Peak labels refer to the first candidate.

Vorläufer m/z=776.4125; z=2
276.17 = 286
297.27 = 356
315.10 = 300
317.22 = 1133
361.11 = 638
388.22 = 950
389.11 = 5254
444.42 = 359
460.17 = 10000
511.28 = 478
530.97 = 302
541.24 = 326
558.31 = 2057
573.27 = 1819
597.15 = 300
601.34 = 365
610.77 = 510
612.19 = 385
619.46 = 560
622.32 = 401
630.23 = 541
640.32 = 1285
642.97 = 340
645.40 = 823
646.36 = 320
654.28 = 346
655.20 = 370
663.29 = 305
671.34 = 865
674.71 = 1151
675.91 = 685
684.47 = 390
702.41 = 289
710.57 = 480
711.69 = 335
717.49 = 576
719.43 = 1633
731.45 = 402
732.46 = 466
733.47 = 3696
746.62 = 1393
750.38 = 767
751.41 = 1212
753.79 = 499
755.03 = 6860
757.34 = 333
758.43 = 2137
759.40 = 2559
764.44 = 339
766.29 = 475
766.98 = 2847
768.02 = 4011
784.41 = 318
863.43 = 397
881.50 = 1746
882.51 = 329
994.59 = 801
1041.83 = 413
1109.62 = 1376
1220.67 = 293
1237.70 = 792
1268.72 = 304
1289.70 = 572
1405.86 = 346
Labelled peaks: 511.28 y4, 640.32 y5 +E, 881.50 y7 +IQ, 994.59 y8 +L, 1109.62 y9 +D, 1237.70 y10 +Q, 619.46 y10^2, 719.43 y12^2 +SI, 315.10 b3 +(carb)-ASI, 558.31 b5 +QD, 671.34 b6 +L, 784.41 b7 +I, 1268.72 b11, 1405.86 b12 +H, 622.32 y5-H2O, 750.38 y6-H2O, 751.41 y6-NH3, 863.43 y7-H2O, 1220.67 y10-NH3, 297.27 b3-H2O, 541.24 b5-NH3, 654.28 b6-NH3, 882.51 y7 isotope
Candidate sequences:
- (carb)-ASIQDLIQEQVHK: 0.75
- another sequence or form: 0.25
Measured neutral mass: 1550.810 Da

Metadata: Taxonomy: Acidithiobacillus caldus. Sample conditions: strain: DSM 8584; genome: GCF_000175575.2; setting: axenic continuous culture, 38 °C; medium: Mackintosh basal salt medium with 5 mM potassium tetrathionate, pH 2.0. Protein cleavage by trypsin. Mass spectrometer: LTQ Orbitrap Elite. Fragmentation method: CID. Fragment tolerance: 0.5 m/z.